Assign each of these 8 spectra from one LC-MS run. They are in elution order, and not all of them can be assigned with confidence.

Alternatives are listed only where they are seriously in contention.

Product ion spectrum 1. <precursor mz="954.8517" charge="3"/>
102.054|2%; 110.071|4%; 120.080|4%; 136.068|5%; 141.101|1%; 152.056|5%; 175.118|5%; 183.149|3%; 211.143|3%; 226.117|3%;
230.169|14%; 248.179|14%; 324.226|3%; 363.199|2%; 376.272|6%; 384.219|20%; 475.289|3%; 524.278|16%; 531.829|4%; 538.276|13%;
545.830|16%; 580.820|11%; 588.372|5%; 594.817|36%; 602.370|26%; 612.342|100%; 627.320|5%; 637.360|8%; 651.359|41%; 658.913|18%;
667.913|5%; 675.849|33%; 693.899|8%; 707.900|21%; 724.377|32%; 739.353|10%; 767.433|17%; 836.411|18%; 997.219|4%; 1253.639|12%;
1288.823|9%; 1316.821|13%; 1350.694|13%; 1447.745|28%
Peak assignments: 175.12 (y1), 612.34 (y6), 1253.64 (y13), 627.32 (y13++), 1350.69 (y14), 675.85 (y14++), 1447.75 (y15), 724.38 (y15++), 538.28 (b7++), 594.82 (b8++), 651.36 (b9++), 707.90 (b10++), 767.43 (b5-H3PO4), 384.22 (b5-H3PO4++), 545.83 (b8-H3PO4++), 602.37 (b9-H3PO4++), 1316.82 (b10-H3PO4), 658.91 (b10-H3PO4++), 183.15 (internal PL-CO), 211.14 (internal PL), 226.12 (internal QP), 324.23 (internal PLL), 363.20 (internal PPPA), 230.17 (intact tag)
Shortlist:
1. (tmt)-SRQPS(ph)PLLLLPPPAGLTSDPGPSVR at M+1 - moderate, 75%
2. (tmt)-S(ph)RQPSPLLLLPPPAGLTSDPGPSVR at M+1 - very weak, 15%

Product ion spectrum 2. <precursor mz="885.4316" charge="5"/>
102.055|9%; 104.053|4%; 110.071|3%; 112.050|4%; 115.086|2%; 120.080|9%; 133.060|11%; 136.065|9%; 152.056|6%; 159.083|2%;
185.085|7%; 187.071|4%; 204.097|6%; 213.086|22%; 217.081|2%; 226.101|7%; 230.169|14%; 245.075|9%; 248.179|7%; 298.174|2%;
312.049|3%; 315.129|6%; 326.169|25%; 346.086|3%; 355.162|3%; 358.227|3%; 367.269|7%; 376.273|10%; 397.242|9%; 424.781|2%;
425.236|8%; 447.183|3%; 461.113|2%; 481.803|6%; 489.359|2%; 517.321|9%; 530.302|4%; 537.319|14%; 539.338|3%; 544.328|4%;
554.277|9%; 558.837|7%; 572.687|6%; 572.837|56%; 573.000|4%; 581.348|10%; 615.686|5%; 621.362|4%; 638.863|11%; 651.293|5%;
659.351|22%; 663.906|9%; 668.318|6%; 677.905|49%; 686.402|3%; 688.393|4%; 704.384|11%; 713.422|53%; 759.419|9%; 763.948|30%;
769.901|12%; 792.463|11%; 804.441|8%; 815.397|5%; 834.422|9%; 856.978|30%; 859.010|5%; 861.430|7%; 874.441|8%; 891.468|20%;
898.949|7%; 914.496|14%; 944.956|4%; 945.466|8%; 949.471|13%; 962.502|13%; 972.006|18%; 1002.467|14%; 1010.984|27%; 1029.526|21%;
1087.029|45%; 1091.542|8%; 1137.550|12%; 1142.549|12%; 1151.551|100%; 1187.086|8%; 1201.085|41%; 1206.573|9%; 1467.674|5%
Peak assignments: 133.06 (y1), 204.10 (y2), 447.18 (y4), 804.44 (y5), 891.47 (y6), 962.50 (y7), 1091.54 (y8), 1206.57 (y9), 1467.67 (y11), 1010.98 (y16++), 358.23 (b1), 544.33 (b3), 659.35 (b4), 537.32 (b6++), 572.84 (b7++), 621.36 (b8++), 677.91 (b9++), 713.42 (b10++), 763.95 (b11++), 792.46 (b12++), 856.98 (b13++), 914.50 (b14++), 972.01 (b15++), 1029.53 (b16++), 1087.03 (b17++), 1151.55 (b18++), 1201.09 (b19++), 187.07 (y2-NH3), 315.13 (y3-H2O), 874.44 (y6-NH3), 668.32 (y10-H2O++), 1002.47 (y16-NH3++), 1142.55 (b18-H2O++), 213.09 (internal PD), 217.08 (internal ED-CO), 245.08 (internal ED), 326.17 (internal EVP), 346.09 (internal DDD), 425.24 (internal VPDL), 461.11 (internal DDDD), 554.28 (internal PDLVE), 102.06 (E immonium), 120.08 (F immonium), 230.17 (intact tag)
Shortlist:
1. (tmt)-QSVDGK(tmt)APLATGEDDDDEVPDLVENFDEASK(tmt)NEAN at M+2 - very strong, 98%
Share of listed intensity explained: 73%
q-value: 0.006

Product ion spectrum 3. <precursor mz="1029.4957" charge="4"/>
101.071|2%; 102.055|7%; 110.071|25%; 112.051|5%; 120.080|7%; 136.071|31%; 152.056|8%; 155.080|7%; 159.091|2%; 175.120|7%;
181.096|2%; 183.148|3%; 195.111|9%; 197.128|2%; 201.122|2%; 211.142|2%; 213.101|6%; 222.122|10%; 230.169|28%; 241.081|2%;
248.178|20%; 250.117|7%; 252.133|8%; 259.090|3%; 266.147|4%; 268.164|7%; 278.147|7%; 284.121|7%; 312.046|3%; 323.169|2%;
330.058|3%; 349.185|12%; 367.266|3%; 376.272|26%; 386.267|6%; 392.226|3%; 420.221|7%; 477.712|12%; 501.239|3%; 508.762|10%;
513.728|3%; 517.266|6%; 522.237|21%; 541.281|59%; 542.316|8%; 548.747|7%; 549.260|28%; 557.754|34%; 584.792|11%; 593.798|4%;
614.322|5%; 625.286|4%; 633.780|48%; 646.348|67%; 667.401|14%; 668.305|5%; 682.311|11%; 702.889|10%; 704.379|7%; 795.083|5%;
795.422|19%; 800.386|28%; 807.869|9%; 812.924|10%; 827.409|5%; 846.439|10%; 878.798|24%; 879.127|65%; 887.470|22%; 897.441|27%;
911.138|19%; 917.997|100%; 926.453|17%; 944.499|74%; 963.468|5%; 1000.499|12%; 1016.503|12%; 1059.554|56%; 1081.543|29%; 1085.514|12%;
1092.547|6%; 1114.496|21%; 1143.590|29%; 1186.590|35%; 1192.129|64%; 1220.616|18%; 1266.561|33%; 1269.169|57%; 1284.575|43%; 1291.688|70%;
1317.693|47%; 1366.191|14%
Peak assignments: 376.27 (y1), 667.40 (y3), 887.47 (y5), 944.50 (y6), 1081.54 (y7), 541.28 (y7++), 1291.69 (y9), 646.35 (y9++), 702.89 (y10++), 812.92 (y12++), 918.00 (y14++), 1059.55 (y17++), 1143.59 (y19++), 1192.13 (y20++), 795.08 (y20+++), 1220.62 (y21++), 1269.17 (y22++), 846.44 (y22+++), 1317.69 (y23++), 878.80 (y23+++), 1366.19 (y24++), 911.14 (y24+++), 1000.50 (y26+++), 386.27 (b1), 522.24 (b8++), 1114.50 (b9), 557.75 (b9++), 542.32 (b3-H3PO4), 477.71 (b7-H2O++), 513.73 (b8-NH3++), 1016.50 (b9-H3PO4), 508.76 (b9-H3PO4++), 548.75 (b9-H2O++), 1284.58 (b11-H3PO4), 155.08 (internal PG), 183.15 (internal PL-CO), 195.11 (internal PP), 211.14 (internal PL), 252.13 (internal PPG), 266.15 (internal PPA), 268.16 (internal PLG), 284.12 (internal PAD), 323.17 (internal GPPA), 349.19 (internal PPPG), 420.22 (internal PGPPA), 549.26 (internal PPAPAD), 101.07 (Q immonium), 110.07 (H immonium), 230.17 (intact tag), 795.42 (y20+++ iso1), 879.13 (y23+++ iso1)
Shortlist:
1. (tmt)-RSS(ph)SSSAAAST(ph)PPPGPPAPADPLGYLPLHGGYQYK(tmt) at M+2 - very weak, 15%
2. (tmt)-RSSSSS(ph)AAAST(ph)PPPGPPAPADPLGYLPLHGGYQYK(tmt) at M+2 - very weak, 15%
3. (tmt)-RS(ph)SSSSAAAST(ph)PPPGPPAPADPLGYLPLHGGYQYK(tmt) at M+2 - very weak, 15%
4. (tmt)-RSSSS(ph)SAAAST(ph)PPPGPPAPADPLGYLPLHGGYQYK(tmt) at M+2 - very weak, 10%

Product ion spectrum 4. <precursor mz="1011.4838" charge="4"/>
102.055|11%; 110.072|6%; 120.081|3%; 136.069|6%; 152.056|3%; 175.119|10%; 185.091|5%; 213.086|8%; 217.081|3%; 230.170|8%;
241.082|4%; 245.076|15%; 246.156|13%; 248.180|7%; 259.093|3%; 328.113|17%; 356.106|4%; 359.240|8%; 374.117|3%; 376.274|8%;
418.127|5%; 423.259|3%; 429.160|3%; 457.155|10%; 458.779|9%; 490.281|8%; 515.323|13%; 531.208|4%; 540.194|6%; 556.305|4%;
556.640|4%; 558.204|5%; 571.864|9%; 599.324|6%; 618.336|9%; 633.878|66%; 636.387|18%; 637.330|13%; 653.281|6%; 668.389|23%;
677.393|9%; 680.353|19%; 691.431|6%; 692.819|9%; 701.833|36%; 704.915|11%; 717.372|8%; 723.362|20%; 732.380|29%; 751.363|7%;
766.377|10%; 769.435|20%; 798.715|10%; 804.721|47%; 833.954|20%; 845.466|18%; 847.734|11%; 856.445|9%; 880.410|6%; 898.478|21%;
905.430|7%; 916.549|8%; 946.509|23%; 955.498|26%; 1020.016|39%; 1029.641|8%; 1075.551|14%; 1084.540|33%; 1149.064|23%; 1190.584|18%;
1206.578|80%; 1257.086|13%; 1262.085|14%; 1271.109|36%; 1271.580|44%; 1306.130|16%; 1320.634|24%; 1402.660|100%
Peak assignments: 175.12 (y1), 246.16 (y2), 359.24 (y3), 490.28 (y4), 618.34 (y5), 732.38 (y6), 845.47 (y7), 946.51 (y8), 1075.55 (y9), 1190.58 (y10), 1402.66 (y12), 701.83 (y12++), 751.36 (y13++), 423.26 (b5++), 916.55 (b6), 458.78 (b6++), 1029.64 (b7), 515.32 (b7++), 571.86 (b8++), 636.39 (b9++), 704.92 (b10++), 769.44 (b11++), 833.95 (b12++), 556.31 (b12+++), 898.48 (b13++), 599.32 (b13+++), 955.50 (b14++), 637.33 (b14+++), 1020.02 (b15++), 680.35 (b15+++), 1084.54 (b16++), 723.36 (b16+++), 1149.06 (b17++), 766.38 (b17+++), 1206.58 (b18++), 804.72 (b18+++), 1271.11 (b19++), 847.73 (b19+++), 1320.63 (b20++), 692.82 (y12-H2O++), 1262.09 (b19-H2O++), 185.09 (internal PD-CO), 213.09 (internal PD), 217.08 (internal ED-CO), 241.08 (internal EE-H2O), 245.08 (internal ED), 259.09 (internal EE), 328.11 (internal PDD), 356.11 (internal EED-H2O), 374.12 (internal EED), 457.16 (internal PDDE), 558.20 (internal PDDET), 102.06 (E immonium), 110.07 (H immonium), 120.08 (F immonium), 230.17 (intact tag), 556.64 (b12+++ iso1)
Shortlist:
1. (tmt)-RAFLQAILEHEEENEEEDEVPDDETLNQMIAR at M+1 - very strong, 99%
Share of listed intensity explained: 78%
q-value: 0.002

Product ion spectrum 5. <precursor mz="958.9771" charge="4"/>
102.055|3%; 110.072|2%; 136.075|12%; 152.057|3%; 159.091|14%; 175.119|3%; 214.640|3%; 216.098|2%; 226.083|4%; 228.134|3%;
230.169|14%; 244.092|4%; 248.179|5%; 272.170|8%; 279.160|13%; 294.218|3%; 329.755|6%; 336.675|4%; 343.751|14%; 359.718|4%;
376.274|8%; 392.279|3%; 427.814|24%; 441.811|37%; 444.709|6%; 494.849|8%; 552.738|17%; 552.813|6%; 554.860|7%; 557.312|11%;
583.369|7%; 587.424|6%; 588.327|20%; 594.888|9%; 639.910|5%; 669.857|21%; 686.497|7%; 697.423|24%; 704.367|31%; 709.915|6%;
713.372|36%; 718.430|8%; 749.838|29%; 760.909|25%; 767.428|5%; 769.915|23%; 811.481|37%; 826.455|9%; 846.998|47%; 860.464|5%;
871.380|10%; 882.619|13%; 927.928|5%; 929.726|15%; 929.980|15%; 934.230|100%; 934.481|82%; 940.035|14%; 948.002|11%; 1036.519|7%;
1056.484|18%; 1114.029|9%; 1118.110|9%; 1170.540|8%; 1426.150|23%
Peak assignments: 175.12 (y1), 272.17 (y2), 214.64 (y3++), 557.31 (y4), 279.16 (y4++), 336.68 (y5++), 444.71 (y7++), 552.74 (y9++), 587.42 (b1), 294.22 (b1++), 686.50 (b2), 343.75 (b2++), 392.28 (b3++), 882.62 (b4), 441.81 (b4++), 554.86 (b6++), 583.37 (b7++), 639.91 (b8++), 697.42 (b9++), 811.48 (b11++), 847.00 (b12++), 940.04 (b13++), 1118.11 (b16++), 871.38 (y7-NH3), 749.84 (y13-H3PO4++), 927.93 (y16-H3PO4++), 1056.48 (y18-H3PO4++), 1170.54 (y20-H3PO4++), 1426.15 (y25-H3PO4++), 216.10 (internal NE-CO), 226.08 (internal NE-H2O), 228.13 (internal IN), 244.09 (internal NE), 102.06 (E immonium), 159.09 (W immonium), 230.17 (intact tag)
Shortlist:
1. (tmt)-K(tmt)VPVPEGLDLDAWINEPLS(ph)DSESEDERPR at M+2 - moderate, 80%
2. (tmt)-K(tmt)VPVPEGLDLDAWINEPLSDS(ph)ESEDERPR at M+2 - very weak, 15%

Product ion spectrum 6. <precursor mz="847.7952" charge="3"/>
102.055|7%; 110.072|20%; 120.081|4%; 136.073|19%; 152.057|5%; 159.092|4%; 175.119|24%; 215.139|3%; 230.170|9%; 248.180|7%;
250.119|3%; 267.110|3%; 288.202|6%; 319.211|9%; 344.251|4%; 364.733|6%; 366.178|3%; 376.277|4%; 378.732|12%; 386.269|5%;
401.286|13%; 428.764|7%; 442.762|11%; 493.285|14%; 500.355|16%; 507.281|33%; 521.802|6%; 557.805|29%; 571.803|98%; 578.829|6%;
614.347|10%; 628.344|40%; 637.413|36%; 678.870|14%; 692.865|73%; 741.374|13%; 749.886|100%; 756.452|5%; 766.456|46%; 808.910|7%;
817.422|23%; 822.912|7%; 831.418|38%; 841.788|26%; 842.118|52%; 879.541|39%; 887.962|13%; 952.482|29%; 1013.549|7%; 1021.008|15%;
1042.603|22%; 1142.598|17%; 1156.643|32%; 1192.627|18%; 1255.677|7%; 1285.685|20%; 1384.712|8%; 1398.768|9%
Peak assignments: 175.12 (y1), 288.20 (y2), 401.29 (y3), 500.36 (y4), 637.41 (y5), 319.21 (y5++), 766.46 (y6), 879.54 (y7), 1042.60 (y8), 521.80 (y8++), 1156.64 (y9), 578.83 (y9++), 1285.69 (y10), 1398.77 (y11), 386.27 (b1), 756.45 (b4), 378.73 (b4++), 442.76 (b5++), 1013.55 (b6), 507.28 (b6++), 1142.60 (b7), 571.80 (b7++), 1255.68 (b8), 628.34 (b8++), 1384.71 (b9), 692.87 (b9++), 749.89 (b10++), 831.42 (b11++), 887.96 (b12++), 952.48 (b13++), 1021.01 (b14++), 741.37 (b10-NH3++), 822.91 (b11-NH3++), 841.79 (parent-NH3+++), 267.11 (internal EH), 366.18 (internal EHV), 102.06 (E immonium), 110.07 (H immonium), 136.07 (Y immonium), 230.17 (intact tag), 842.12 (parent-NH3+++ iso1)
Shortlist:
1. (tmt)-RLQEQEELENYIEHVLLR at M+1 - very strong, 99%
Share of listed intensity explained: 86%
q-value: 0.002

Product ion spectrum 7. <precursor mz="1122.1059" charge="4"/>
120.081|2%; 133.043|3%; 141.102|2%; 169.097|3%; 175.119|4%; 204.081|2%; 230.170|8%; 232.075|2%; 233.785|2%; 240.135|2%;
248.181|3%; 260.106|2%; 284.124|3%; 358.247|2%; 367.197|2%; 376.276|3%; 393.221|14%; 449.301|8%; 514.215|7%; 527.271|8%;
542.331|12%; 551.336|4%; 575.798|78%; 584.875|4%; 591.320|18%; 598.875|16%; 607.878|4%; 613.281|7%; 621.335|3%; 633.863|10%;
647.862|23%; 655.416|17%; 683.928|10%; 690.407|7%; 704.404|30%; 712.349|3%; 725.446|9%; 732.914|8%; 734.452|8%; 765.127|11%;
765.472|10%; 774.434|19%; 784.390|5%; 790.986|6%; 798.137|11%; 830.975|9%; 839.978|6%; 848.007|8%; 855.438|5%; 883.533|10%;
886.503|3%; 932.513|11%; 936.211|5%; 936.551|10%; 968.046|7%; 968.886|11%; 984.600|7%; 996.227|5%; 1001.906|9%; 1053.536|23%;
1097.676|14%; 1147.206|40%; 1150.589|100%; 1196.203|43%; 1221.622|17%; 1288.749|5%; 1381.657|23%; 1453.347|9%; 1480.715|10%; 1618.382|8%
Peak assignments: 175.12 (y1), 393.22 (y3), 621.34 (y5), 855.44 (y7), 1053.54 (y9), 527.27 (y9++), 1150.59 (y10), 575.80 (y10++), 1221.62 (y11), 358.25 (b2++), 591.32 (b6++), 647.86 (b7++), 704.40 (b8++), 732.91 (b9++), 839.98 (b11++), 932.51 (b13++), 968.05 (b14++), 1196.20 (b16++), 449.30 (b4-H3PO4++), 542.33 (b6-H3PO4++), 598.88 (b7-H3PO4++), 655.42 (b8-H3PO4++), 683.93 (b9-H3PO4++), 734.45 (b10-H3PO4++), 774.43 (b10-H2O++), 790.99 (b11-H3PO4++), 830.98 (b11-H2O++), 848.01 (b12-H3PO4++), 883.53 (b13-H3PO4++), 1097.68 (b15-H3PO4++), 1147.21 (b16-H3PO4++), 1453.35 (b22-H3PO4++), 141.10 (internal PA-CO), 169.10 (internal PA), 284.12 (internal PAD), 367.20 (internal APPT), 514.22 (internal PADTE), 613.28 (internal PADTEV), 120.08 (F immonium), 230.17 (intact tag)
Shortlist:
1. [+229.1629]-K[+229.1629]QS[+79.9663]LGELIGTLNAAK[+229.1629]VPADTEVVC[+58.0055]APPTAYIDFAR at M+1 - strong, 90%

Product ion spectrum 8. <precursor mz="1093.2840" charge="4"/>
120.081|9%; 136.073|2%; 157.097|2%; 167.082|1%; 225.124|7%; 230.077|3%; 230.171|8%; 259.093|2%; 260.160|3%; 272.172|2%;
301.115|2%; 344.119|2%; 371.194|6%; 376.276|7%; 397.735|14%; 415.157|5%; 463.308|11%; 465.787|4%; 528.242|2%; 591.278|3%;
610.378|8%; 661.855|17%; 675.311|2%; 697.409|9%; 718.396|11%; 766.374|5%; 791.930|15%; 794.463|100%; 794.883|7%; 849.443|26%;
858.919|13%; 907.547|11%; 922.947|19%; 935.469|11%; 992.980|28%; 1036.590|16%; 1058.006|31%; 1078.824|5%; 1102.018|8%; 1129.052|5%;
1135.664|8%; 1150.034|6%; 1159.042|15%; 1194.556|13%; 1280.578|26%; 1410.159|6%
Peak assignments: 376.28 (y1), 463.31 (y2), 610.38 (y3), 697.41 (y4), 794.46 (y5), 397.74 (y5++), 907.55 (y6), 1036.59 (y7), 1135.66 (y8), 465.79 (b4++), 661.86 (b7++), 718.40 (b8++), 791.93 (b9++), 849.44 (b10++), 935.47 (b12++), 992.98 (b13++), 1102.02 (b15++), 1159.04 (b16++), 1194.56 (b17++), 1280.58 (b19++), 1150.03 (b16-H2O++), 230.08 (internal ND), 120.08 (F immonium), 230.17 (intact tag)
Shortlist:
1. (tmt)-VEK(tmt)DYNDLFDGDDMSNAGDFLNDN(deam)AVEIPSFSK(tmt) - weak, 45%
2. (tmt)-VEK(tmt)DYNDLFDGDDMSNAGDFLNDNAVEIPSFSK(tmt) at M+1 - weak, 40%
3. (tmt)-VEK(tmt)DYNDLFDGDDMSNAGDFLN(deam)DNAVEIPSFSK(tmt) - very weak, 5%

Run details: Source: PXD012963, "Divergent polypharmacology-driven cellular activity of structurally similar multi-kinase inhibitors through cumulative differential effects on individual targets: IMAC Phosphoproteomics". The sample derives from Homo sapiens. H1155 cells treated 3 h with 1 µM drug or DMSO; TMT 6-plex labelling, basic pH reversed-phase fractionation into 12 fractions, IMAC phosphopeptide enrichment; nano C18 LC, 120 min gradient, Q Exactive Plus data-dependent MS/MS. The sample: strain: NCI-H1155; material: cells; health: lung cancer cell line; dose: 1 µM; time: 3 h; extract: IMAC phosphopeptide enrichment; tmt channels: DMSO vehicle, foretinib, cabozantinib (duplicates each). Digested with trypsin.